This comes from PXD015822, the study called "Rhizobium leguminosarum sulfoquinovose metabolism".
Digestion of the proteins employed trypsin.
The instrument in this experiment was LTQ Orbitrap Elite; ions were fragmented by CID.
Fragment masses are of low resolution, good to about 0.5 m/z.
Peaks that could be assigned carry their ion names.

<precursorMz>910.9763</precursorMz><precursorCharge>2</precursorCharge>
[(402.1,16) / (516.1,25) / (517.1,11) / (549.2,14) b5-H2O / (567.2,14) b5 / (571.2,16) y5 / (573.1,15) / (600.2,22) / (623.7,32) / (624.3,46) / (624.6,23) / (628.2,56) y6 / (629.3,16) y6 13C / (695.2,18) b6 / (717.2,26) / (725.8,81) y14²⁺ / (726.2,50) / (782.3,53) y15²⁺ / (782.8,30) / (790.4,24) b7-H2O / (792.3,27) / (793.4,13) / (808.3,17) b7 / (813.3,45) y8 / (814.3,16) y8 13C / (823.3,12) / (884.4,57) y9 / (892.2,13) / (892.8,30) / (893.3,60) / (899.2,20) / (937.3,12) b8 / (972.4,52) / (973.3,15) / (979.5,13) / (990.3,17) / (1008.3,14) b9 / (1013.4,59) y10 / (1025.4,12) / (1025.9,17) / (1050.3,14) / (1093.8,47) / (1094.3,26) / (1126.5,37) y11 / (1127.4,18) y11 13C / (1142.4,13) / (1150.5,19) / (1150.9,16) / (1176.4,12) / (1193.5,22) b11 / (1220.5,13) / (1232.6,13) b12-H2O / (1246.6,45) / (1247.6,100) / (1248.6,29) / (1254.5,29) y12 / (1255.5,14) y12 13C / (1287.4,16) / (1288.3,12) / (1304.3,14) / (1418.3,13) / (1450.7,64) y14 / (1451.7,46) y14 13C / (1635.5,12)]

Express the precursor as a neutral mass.
By the relation M = (m/z − 1.00728) × 2, M is 1819.938 Da.

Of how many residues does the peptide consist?
The peptide has 17 residues.

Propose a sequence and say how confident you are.
  EQLPVQLEAGQGPDIAR [0.99]

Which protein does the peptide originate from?
sn-glycerol-3-phosphate-binding periplasmic protein UgpB (HFO42_05840, A0AAJ1A5T1, Rhizobium leguminosarum), residues 68 to 84; number of other genes with the same peptide: 15.